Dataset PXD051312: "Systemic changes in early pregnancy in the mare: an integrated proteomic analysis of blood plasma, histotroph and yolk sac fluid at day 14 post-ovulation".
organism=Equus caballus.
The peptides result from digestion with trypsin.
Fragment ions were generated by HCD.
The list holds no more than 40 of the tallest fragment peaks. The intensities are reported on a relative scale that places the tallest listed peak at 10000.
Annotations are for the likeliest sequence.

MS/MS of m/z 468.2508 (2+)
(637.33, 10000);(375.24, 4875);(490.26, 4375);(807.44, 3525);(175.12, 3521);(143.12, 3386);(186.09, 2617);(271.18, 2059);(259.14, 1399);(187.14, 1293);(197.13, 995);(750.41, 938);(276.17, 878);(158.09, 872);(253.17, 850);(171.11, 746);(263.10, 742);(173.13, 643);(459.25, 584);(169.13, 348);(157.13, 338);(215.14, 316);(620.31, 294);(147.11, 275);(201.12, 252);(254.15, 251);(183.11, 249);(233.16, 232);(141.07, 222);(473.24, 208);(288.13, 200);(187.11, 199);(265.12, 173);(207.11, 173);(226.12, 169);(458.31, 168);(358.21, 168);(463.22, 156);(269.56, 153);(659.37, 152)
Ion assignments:
* 143.12 = internal GL-CO
* 158.09 = a3
* 171.11 = internal GL
* 173.13 = internal VT-CO
* 175.12 = y1
* 183.11 = internal VT-H2O
* 186.09 = b3
* 201.12 = internal VT
* 259.14 = y2-NH3
* 263.10 = internal FD
* 276.17 = y2
* 358.21 = y3-NH3
* 375.24 = y3
* 459.25 = prec-H2O(2+)
* 473.24 = y4-NH3
* 490.26 = y4
* 620.31 = y5-NH3
* 637.33 = y5
* 750.41 = y6
* 807.44 = y7
Shortlist:
* GAGLFDVTR (very high)
Precursor mass error: -0.2 ppm
Explained intensity: 82%
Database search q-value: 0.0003
From protein: Tripeptidyl-peptidase 1 (TPP1, F6TJX5)
Protein's organism: Equus caballus
Measured neutral mass: 934.487 Da
Stretches of unproven order: G1-A2